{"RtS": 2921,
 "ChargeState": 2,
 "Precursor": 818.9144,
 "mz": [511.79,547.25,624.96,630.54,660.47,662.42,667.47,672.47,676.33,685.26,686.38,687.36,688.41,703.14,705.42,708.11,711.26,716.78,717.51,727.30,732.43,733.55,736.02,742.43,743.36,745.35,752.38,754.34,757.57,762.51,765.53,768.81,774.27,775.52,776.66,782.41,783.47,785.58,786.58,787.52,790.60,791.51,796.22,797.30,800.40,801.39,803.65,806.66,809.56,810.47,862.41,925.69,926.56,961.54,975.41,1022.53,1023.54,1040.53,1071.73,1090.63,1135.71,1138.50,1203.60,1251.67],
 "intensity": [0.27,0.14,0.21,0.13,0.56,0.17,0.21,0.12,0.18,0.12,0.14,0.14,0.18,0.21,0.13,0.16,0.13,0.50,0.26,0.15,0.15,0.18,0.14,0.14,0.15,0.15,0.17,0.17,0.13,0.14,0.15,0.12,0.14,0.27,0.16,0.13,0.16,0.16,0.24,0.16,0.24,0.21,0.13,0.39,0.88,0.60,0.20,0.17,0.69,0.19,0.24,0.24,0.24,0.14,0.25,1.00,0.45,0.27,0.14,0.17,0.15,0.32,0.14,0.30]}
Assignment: SQAVLYIWELGDDK - 99%
Modifications: none; Formula: C75H113N17O24; Calculated monoisotopic mass: 1635.8144 Da; Precursor error: -0.1 ppm; Intensity explained: 20%; Backbone bonds with an ion: 7 of 13
Ion assignments: 547.25 = y5, 676.33 = y6, 862.41 = y7, 975.41 = y8, 1138.50 = y9, 1251.67 = y10, 662.42 = b6, 961.54 = b8, 1090.63 = b9, 1203.60 = b10, 775.52 = b7 or y13^2+, 809.56 = parent-H2O^2+

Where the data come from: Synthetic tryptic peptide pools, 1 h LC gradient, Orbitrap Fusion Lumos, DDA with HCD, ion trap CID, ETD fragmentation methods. Sample conditions: run type: standard; material: synthetic tryptic peptide pool. Fragmentation used: CID. MS2 resolution: low (0.5 m/z tolerance). These are synthetic peptides, not a digest.